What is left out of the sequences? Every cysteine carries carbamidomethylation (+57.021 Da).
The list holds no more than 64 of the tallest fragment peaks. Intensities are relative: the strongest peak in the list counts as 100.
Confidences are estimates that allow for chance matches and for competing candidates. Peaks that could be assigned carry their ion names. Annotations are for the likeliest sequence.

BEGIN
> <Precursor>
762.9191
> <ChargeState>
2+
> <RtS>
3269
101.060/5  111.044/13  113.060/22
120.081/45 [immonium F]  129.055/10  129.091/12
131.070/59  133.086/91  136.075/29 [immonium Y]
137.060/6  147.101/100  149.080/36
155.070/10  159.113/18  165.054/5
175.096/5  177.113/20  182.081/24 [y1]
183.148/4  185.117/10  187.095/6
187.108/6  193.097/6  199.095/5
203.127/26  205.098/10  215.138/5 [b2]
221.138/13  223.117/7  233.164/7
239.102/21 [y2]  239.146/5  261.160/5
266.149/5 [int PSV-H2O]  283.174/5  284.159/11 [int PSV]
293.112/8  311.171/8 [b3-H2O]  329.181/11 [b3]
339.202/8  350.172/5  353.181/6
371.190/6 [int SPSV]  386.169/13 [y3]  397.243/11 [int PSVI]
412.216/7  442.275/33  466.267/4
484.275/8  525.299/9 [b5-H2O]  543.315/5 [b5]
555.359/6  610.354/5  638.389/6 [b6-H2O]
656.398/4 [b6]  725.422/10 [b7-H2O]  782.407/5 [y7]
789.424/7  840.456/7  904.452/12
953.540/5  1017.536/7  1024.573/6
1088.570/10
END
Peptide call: ITNLTLSPSVIFGY (99%)
Monoisotopic mass: 1523.8235 Da | Precursor error: +0.1 ppm | Bond coverage: 8 of 13 | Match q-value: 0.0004 | Protein match: Photosystem II CP43 reaction center protein (psbC, P56778) | Protein positions: 199-212 | Organism: Arabidopsis thaliana | Residues the ladder does not order: I1-T2, L4-T5, P8-I11

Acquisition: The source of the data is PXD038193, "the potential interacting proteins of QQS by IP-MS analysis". The sample material stems from Arabidopsis thaliana. Conditions of this sample: material: anthers; time: flower stage 12-15; genotype: QQS overexpression (35S:QQS-GFP); extract: anti-GFP immunoprecipitation. Protease: trypsin. MS2 spectra: HCD, acquired on LTQ.